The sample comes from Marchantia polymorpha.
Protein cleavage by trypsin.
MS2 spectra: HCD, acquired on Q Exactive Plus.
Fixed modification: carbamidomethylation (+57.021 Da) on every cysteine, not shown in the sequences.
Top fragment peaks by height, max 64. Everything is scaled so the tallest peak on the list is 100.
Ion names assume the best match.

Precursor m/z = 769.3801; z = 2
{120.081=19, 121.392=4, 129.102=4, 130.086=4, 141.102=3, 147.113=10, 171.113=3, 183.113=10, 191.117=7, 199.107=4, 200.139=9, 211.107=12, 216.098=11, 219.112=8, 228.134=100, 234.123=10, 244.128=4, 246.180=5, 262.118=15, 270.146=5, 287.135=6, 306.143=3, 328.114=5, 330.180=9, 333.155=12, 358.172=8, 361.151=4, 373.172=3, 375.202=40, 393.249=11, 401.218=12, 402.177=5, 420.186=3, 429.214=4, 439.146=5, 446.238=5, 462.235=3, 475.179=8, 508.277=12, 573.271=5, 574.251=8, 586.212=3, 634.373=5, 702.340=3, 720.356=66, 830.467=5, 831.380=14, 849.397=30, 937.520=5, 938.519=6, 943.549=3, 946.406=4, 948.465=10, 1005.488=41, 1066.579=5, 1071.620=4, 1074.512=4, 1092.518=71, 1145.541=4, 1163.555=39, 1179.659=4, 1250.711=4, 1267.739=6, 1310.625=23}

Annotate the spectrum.
147.113 -> y1+ | 246.180 -> y2+ | 393.249 -> y3+ | 508.277 -> y4+ | 720.356 -> y6+ | 849.397 -> y7+ | 948.465 -> y8+ | 1005.488 -> y9+ | 1092.518 -> y10+ | 1163.555 -> y11+ | 1310.625 -> y12+ | 228.134 -> b2+ | 375.202 -> b3+ | 446.238 -> b4+ | 129.102 -> y1-H2O+ | 130.086 -> y1-NH3+ | 702.340 -> y6-H2O+ | 831.380 -> y7-H2O+ | 1074.512 -> y10-H2O+ | 1145.541 -> y11-H2O+ | 211.107 -> b2-NH3+ | 358.172 -> b3-NH3+ | 429.214 -> b4-NH3+ | 573.271 -> b6-NH3+ | 200.139 -> a2+ | 191.117 -> int FA-CO | 216.098 -> int ASG | 219.112 -> int FA | 234.123 -> int NF-CO | 244.128 -> int SGV | 262.118 -> int NF | 306.143 -> int FAS | 328.114 -> int PDD | 333.155 -> int NFA | 373.172 -> int SGVE | 420.186 -> int NFAS | 475.179 -> int PDDF | 574.251 -> int PDDFV | 120.081 -> immonium F

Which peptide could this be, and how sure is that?
INFASGVEPDDFVK 99%

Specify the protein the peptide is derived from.
Lysine--tRNA ligase (AXG93_1862s1350, A0A176W7Y4), residues 168 to 181.

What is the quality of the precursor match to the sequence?
Since the calculated m/z is 769.3803, the error works out to -0.2 ppm.

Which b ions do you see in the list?
b2, b3 and b4.